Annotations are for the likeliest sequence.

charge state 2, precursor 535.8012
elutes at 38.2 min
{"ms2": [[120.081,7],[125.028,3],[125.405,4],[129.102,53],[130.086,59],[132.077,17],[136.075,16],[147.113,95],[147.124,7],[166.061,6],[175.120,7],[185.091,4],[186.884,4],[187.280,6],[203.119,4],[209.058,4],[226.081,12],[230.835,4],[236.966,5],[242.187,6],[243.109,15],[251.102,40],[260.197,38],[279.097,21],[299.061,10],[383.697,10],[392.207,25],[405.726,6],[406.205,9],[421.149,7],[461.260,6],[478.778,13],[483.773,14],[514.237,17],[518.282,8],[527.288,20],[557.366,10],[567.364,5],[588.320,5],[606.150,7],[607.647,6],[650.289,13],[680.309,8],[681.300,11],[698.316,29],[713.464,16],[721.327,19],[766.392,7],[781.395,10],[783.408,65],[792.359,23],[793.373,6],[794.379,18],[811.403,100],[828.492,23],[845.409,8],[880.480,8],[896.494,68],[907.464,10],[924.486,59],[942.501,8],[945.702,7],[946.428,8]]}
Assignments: y1 +K at 147.113; y2 +L at 260.197; y5 +PSL at 557.366; y6 +R at 713.464; y7 +D at 828.492; y8++ +Q at 478.778; b2 +NQ at 243.109; b4 +DR at 514.237; b6 +PS at 698.316; b7 +L at 811.403; b7++ at 406.205; b8 +L at 924.486; y1-H2O at 129.102; y1-NH3 at 130.086; y2-H2O at 242.187; b2-NH3 at 226.081; b6-H2O at 680.309; b6-NH3 at 681.300; b7-NH3 at 794.379; b8-NH3 at 907.464; a7 at 783.408; a8 at 896.494; prec-NH3++ at 527.288; internal PS at 185.091
Matches:
1) NQDRPSLLK: 99%
Matched intensity: 67%
Cleavages seen: 7 of 8
From protein: Ceramide synthase 2 (CERS2, Q96G23)
Organism: Homo sapiens

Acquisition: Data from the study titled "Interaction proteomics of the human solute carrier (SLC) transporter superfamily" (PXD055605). The biological source of the sample is Homo sapiens. Affinity purification–mass spectrometry map of protein interactors for about 400 human solute carrier transporters, each expressed as a doxycycline-inducible strep-HA-tagged bait in HEK 293 cells. This subset holds two biological replicate pulldowns of a single bait, SLC15A3. Sample details: strain: HEK 293 Jump In T-REx; material: cells; genotype: overexpression of strep-HA-tagged SLC15A3; treatment: doxycycline induction; dose: 1 µg/mL doxycycline; time: 24 h induction; medium: high-glucose DMEM with 10% FBS; extract: StrepTactin affinity purification. Enzyme used for proteolysis: trypsin. The spectra come from Q Exactive, and fragmentation was by HCD.